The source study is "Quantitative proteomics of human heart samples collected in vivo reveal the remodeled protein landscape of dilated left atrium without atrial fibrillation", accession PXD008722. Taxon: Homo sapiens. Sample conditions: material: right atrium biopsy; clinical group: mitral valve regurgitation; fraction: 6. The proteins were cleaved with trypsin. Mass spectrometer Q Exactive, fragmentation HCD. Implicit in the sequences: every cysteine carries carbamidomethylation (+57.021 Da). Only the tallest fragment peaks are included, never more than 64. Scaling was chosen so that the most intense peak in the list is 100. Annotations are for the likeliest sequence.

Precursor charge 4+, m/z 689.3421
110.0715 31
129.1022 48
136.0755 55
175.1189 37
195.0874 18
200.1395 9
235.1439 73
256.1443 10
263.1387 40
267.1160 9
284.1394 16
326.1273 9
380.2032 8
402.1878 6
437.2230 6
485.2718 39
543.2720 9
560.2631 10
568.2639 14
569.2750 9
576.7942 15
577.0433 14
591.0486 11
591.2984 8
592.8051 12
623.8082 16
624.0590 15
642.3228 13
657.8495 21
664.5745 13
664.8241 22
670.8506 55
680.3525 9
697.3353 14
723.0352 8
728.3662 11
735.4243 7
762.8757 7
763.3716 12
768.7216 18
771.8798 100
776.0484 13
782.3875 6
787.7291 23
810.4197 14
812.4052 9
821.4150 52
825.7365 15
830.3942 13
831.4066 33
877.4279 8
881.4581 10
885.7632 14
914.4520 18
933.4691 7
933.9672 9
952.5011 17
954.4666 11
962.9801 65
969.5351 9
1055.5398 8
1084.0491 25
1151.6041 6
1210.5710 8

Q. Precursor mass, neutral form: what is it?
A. It comes to 2753.339 Da, via (m/z − 1.00728) × 4.

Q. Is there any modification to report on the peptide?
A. Modifications to report: none.

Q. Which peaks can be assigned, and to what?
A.
ion	m/z
Imm-H	110.0715
Imm-Y	136.0755
y1	175.1189
int. GH	195.0874
a2	235.1439
int. PW-CO	256.1443
b2	263.1387
int. PW	284.1394
int. MGH	326.1273
int. HGGK	380.2032
y8^2+	485.2718
y21^4+	591.0486
y21^4+ M+1	591.2984
y22^4+	623.8082
y22^4+ M+1	624.0590
y16^3+	642.3228
y23^4+	664.5745
y23^4+ M+1	664.8241
y11^2+	670.8506
y19^3+	723.0352
y12^2+	728.3662
y6	735.4243
y13-H2O^2+	762.8757
y13-NH3^2+	763.3716
y20^3+	768.7216
y13^2+	771.8798
y21^3+	787.7291
y14-H2O^2+	812.4052
y14^2+	821.4150
b8	830.3942
y22^3+	831.4066
y23^3+	885.7632
y15^2+	914.4520
y8-NH3	952.5011
y16-NH3^2+	954.4666
y16^2+	962.9801
y8	969.5351
y18^2+	1055.5398
y19^2+	1084.0491

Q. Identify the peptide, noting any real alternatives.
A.
  VYMGHGGKPWVSDFSHPHYLAGRR - firm
Likely also present: AKLEATLQEEAAIQQEHR, 3+, precursor 689.03. Ions: b2 200.1395, y4 569.2750, y5 697.3353, y6 810.4197, y7 881.4581, y10 1210.5710